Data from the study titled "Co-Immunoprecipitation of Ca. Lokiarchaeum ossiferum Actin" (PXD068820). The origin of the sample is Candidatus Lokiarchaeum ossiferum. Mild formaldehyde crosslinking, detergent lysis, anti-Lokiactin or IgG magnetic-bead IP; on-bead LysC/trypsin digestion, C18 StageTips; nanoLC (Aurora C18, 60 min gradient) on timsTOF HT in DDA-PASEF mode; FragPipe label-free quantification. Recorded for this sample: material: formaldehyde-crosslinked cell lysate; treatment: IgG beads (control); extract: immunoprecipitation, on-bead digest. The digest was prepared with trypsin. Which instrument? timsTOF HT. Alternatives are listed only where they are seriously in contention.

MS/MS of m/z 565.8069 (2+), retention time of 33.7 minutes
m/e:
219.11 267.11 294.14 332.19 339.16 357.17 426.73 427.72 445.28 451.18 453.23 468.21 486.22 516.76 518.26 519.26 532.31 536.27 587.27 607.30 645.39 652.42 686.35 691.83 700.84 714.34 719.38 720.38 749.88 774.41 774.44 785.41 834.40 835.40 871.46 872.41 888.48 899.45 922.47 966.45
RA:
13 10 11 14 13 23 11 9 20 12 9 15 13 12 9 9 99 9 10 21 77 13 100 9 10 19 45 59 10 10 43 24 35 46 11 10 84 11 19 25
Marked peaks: 332.19: y(3) +NAK, 445.28: y(4) +L, 532.31: y(5) +S, 645.39: y(6) +I, 774.44: y(7) +E, 888.48: y(8) +N, 357.17: b(3) +ELN, 486.22: b(4) +E, 686.35: b(6) +IS, 871.46: y(8)-NH3, 339.16: b(3)-H2O, 468.21: b(4)-H2O
Possible peptides: {"ELNEISLNAK": "99%"}
Chemical formula: C48H83N13O18; Calculated mass: 1129.5979 Da; Precursor mass error: +1.2 ppm; Share of listed intensity explained: 51%; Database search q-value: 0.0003; Taxon: Candidatus Lokiarchaeum; Measured neutral mass: 1129.599 Da